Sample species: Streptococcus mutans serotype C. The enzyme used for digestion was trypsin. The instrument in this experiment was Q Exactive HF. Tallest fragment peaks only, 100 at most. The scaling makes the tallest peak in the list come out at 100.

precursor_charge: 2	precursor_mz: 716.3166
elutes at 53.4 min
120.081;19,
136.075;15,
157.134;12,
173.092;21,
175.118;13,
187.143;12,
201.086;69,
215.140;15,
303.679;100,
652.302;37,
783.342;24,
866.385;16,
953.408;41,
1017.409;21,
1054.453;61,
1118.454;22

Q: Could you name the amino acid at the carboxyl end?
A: It is arginine (R).

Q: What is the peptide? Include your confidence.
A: EAITSM[Oxidation]MSNEFR (confidence 98%)

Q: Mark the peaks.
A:
120.081  imm F
173.092  a2
175.118  y1
187.143  int(IT-CO)
201.086  b2
215.140  int(IT)
652.302  y5
783.342  y6
866.385  y7-CH4SO
953.408  y8-CH4SO
1017.409  y8
1054.453  y9-CH4SO
1118.454  y9

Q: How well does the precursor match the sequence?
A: theoretical_mz=716.3158; error=+1.1 ppm.